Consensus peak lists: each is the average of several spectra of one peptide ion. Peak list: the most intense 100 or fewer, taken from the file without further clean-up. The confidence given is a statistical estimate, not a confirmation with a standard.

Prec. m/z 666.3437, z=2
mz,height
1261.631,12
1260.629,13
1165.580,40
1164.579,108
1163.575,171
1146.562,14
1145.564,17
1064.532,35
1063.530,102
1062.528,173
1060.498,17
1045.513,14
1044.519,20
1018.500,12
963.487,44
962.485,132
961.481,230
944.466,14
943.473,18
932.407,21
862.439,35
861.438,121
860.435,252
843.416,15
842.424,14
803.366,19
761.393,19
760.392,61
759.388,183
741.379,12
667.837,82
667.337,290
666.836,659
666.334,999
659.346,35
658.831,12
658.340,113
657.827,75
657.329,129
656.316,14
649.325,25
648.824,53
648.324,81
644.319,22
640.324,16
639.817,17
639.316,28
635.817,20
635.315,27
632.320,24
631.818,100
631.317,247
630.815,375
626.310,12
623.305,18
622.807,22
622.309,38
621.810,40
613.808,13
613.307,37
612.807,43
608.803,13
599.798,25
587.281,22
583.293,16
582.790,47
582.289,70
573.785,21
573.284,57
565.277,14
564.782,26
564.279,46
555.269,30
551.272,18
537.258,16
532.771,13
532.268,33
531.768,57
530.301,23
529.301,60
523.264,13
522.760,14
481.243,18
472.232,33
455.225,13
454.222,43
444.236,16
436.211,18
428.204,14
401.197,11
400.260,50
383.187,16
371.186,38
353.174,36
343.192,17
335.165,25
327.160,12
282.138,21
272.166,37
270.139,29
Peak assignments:
- 272.166: y2
- 400.260: y3
- 529.301: y4
- 658.340: y5
- 759.388: y6
- 860.435: y7
- 961.481: y8
- 481.243: y8^2+
- 1062.528: y9
- 531.768: y9^2+
- 1163.575: y10
- 582.289: y10^2+
- 1260.629: y11
- 630.815: y11^2+
- 270.139: b3
- 371.186: b4
- 472.232: b5
- 573.284: b6
- 803.366: b8
- 932.407: b9
- 1060.498: b10
- 741.379: y6-H2O
- 842.424: y7-H2O
- 843.416: y7-NH3
- 943.473: y8-H2O
- 1044.519: y9-H2O
- 522.760: y9-H2O^2+
- 1145.564: y10-H2O
- 621.810: y11-H2O^2+
- 353.174: b4-H2O
- 454.222: b5-H2O
- 555.269: b6-H2O
- 656.316: b7-H2O
- 343.192: a4
- 444.236: a5
- 657.329: precursor-H2O^2+
- 666.334: precursor^2+
- 401.197: internal PTTT
- 455.225: b5-H2O iso1
- 523.264: y9-H2O^2+ iso1
- 530.301: y4 iso1
- 532.268: y9^2+ iso1
- 532.771: y9^2+ iso2
- 582.790: y10^2+ iso1
- 583.293: y10^2+ iso2
- 622.309: y11-H2O^2+ iso1
- 622.807: y11-H2O^2+ iso2
- 623.305: y11-H2O^2+ iso3
- 631.317: y11^2+ iso1
- 631.818: y11^2+ iso2
- 632.320: y11^2+ iso3
- 657.827: precursor-H2O^2+ iso1
- 659.346: y5 iso1
- 666.836: precursor^2+ iso1
- 667.337: precursor^2+ iso2
- 667.837: precursor^2+ iso3
- 760.392: y6 iso1
- 761.393: y6 iso2
- 861.438: y7 iso1
- 862.439: y7 iso2
- 944.466: y8-H2O iso1
- 962.485: y8 iso1
- 963.487: y8 iso2
- 1045.513: y9-H2O iso1
- 1063.530: y9 iso1
- 1064.532: y9 iso2
- 1146.562: y10-H2O iso1
- 1164.579: y10 iso1
- 1165.580: y10 iso2
- 1261.631: y11 iso1
Interpretation: APTTTTTEEKPR - 99%
Intensity explained: 89%

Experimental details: The origin of the sample is Zea mays. Ions fragmented via CID.